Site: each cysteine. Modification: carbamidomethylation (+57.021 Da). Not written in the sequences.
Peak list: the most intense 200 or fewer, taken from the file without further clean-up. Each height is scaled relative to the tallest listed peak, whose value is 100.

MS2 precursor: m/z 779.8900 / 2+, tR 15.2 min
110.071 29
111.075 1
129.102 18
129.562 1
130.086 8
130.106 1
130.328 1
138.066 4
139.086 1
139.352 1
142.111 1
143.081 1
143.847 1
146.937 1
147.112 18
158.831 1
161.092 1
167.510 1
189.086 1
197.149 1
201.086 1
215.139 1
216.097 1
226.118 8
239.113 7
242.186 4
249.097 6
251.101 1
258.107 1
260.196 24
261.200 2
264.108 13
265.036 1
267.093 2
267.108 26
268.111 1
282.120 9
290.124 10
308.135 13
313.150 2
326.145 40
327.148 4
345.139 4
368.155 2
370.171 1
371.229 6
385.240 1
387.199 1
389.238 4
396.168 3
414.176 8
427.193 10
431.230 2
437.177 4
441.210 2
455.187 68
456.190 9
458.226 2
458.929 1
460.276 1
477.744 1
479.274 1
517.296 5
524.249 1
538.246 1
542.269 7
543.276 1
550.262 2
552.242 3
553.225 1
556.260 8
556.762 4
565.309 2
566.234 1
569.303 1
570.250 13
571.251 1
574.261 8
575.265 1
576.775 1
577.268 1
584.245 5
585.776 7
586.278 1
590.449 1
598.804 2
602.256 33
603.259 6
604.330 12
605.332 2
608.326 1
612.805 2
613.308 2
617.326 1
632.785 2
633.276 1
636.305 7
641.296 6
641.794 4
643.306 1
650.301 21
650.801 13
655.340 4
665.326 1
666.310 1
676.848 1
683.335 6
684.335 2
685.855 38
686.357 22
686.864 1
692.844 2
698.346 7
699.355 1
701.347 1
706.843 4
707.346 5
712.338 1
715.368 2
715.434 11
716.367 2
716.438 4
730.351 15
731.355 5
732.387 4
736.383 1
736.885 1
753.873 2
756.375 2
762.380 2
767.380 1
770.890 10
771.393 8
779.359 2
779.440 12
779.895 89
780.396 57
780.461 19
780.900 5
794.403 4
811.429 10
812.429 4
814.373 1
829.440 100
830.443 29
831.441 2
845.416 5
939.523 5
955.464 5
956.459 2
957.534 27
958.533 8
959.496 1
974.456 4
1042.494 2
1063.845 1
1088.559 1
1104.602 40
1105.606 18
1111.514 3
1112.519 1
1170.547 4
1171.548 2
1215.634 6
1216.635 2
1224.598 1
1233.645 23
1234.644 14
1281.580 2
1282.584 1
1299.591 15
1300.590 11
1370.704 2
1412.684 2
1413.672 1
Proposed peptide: STHEFKPQSGAEIK, 0.90
Mods: none
Elemental formula: C68H107N19O23
Calculated monoisotopic mass: 1557.7787 Da
Share of listed intensity explained: 84%
Bond coverage: 13 of 13
Protein: Mitotic checkpoint serine/threonine-protein kinase BUB1 (BUB1, O43683)
Protein positions: 411-424
Observed mass: 1557.765 Da
Order taken from the database: none
Labelled peaks: 110.071 imm H, 111.075 imm H isotope, 129.102 y1-H2O, 130.086 y1-NH3, 130.106 y1-H2O isotope, 147.112 y1, 161.092 a2, 189.086 b2, 201.086 AE internal, 216.097 QS internal, 226.118 PQ internal, 239.113 TH internal, 242.186 y2-H2O, 249.097 HE-H2O internal, 258.107 GAE internal, 260.196 y2, 261.200 y2 isotope, 267.108 HE internal, 268.111 HE internal isotope, 308.135 b3-H2O, 313.150 PQS internal, 326.145 b3, 327.148 b3 isotope, 345.139 SGAE internal, 368.155 THE internal, 370.171 PQSG internal, 371.229 y3-H2O, 389.238 y3, 396.168 HEF-H2O internal, 414.176 HEF internal, 427.193 a4, 437.177 b4-H2O, 441.210 PQSGA internal, 455.187 b4, 456.190 b4 isotope, 460.276 y4, 479.274 y9++, 517.296 y5, 542.269 HEFK internal, 543.276 HEFK internal isotope, 550.262 b10++, 570.250 PQSGAE internal, 571.251 PQSGAE internal isotope, 574.261 a5, 575.265 a5 isotope, 576.775 b11-H2O++, 577.268 b11-NH3++, 584.245 b5-H2O, 585.776 b11++, 586.278 b11++ isotope, 602.256 b5, 603.259 b5 isotope, 604.330 y6, 605.332 y6 isotope, 608.326 y11-H2O++, 617.326 y11++, 641.296 b12-H2O++, 641.794 b12-H2O++ isotope, 650.301 b12++, 650.801 b12++ isotope, 676.848 y12-H2O++, 685.855 y12++, 686.357 y12++ isotope, 686.864 y12++ 2nd isotope, 706.843 b13++, 707.346 b13++ isotope, 712.338 b6-H2O, 730.351 b6, 731.355 b6 isotope, 732.387 y7, 736.383 y13++, 736.885 y13++ isotope, 770.890 p-H2O++, 771.393 p-H2O++ isotope, 779.895 p++, 780.396 p++ isotope, 780.900 p++ 2nd isotope, 811.429 y8-H2O, 812.429 y8-H2O isotope, 829.440 y8, 830.443 y8 isotope, 831.441 y8 2nd isotope, 939.523 y9-H2O, 955.464 b8, 956.459 b8 isotope, 957.534 y9, 958.533 y9 isotope, 1042.494 b9, 1104.602 y10, 1105.606 y10 isotope, 1170.547 b11, 1171.548 b11 isotope, 1215.634 y11-H2O, 1216.635 y11-H2O isotope, 1233.645 y11, 1234.644 y11 isotope, 1281.580 b12-H2O, 1282.584 b12-H2O isotope, 1299.591 b12, 1300.590 b12 isotope, 1370.704 y12, 1412.684 b13

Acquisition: Species: Homo sapiens. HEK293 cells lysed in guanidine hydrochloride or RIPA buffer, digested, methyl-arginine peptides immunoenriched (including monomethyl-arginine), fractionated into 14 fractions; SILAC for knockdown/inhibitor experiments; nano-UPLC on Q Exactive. Conditions of this sample: strain: HEK293; material: cells; extract: total proteome; method: SILAC labelling; fraction: 02. Cleavage enzyme: trypsin. Fragmentation type: HCD.